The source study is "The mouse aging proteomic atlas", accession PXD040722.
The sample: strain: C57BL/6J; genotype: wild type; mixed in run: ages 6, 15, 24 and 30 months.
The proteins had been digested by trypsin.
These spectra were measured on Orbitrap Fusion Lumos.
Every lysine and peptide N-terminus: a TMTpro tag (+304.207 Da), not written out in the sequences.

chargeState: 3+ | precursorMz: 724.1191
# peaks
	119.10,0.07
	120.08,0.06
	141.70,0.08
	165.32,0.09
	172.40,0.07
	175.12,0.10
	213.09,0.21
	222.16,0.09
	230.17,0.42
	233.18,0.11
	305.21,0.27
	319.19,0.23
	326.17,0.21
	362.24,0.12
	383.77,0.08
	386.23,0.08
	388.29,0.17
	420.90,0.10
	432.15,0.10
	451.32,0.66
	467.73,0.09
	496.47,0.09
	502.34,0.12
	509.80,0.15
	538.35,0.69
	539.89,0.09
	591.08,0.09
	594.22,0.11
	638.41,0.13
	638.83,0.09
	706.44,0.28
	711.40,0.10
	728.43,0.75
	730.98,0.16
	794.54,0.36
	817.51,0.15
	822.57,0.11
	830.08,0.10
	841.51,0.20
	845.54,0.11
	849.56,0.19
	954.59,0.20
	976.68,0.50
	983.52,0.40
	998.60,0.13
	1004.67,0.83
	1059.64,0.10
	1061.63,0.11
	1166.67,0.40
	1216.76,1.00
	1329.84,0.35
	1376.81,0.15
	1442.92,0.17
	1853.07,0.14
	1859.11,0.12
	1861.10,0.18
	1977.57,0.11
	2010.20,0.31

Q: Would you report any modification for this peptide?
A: Yes, specifically oxidation to kynurenine on W9.

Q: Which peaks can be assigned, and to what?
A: y1 +K = 451.32, y2 +S = 538.35, y3 +W(kyn) = 728.43, y4 +I = 841.51, y5 +I = 954.59, y7 +PD = 1166.67, y9 +PI = 1376.81, b1 +G = 362.24, b2 +K = 794.54, b4 +PI = 1004.67, b6 +PD = 1216.76, b7 +I = 1329.84, b8 +I = 1442.92, y3-NH3 = 711.40, a4 = 976.68, int PD = 213.09, int IPD = 326.17, whole tag = 305.21

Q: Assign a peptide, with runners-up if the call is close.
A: GKPIPDIIW(kyn)SK (confidence 90%)

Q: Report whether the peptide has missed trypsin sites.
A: No site was missed.

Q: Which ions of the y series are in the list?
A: y1, y2, y3, y4, y5, y7 and y9.

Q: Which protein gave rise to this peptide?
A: Titin (Ttn, A2ASS6), residues 26522 to 26532.

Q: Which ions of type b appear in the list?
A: b1, b2, b4, b6, b7 and b8.